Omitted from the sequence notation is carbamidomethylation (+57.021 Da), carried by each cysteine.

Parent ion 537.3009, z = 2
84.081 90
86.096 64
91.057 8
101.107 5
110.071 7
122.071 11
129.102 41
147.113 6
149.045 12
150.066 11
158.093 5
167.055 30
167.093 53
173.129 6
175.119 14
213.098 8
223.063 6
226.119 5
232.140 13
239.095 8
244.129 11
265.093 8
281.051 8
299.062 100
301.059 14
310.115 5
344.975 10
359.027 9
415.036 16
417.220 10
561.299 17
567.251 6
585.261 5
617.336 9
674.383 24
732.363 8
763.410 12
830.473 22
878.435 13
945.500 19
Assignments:
- y1 +R, 175.119
- y2 +G, 232.140
- y5 +SLE, 561.299
- y6 +L, 674.383
- y8 +GV, 830.473
- y9 +D, 945.500
- b2 +KD, 244.129
- y1-NH3, 158.093
- b2-H2O, 226.119
- a1, 101.107
- imm(K-NH3), 84.081
- imm(L/I), 86.096
Top hit: KDGVLSLEGR, probability 0.99
PTMs: none
Chemical formula: C45H80N14O16
Intensity explained: 39%
Bonds covered: 6 of 9
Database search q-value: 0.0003
From protein: Motility protein A (motA, P65410)
Species: Helicobacter pylori
Order taken from the database: G3-V4, S6-E8

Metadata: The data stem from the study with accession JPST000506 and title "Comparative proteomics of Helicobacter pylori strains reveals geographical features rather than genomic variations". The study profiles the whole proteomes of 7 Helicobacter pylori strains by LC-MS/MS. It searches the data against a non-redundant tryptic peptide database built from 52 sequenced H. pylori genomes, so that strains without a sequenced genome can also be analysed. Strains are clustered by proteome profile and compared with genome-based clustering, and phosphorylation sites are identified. Digested with trypsin.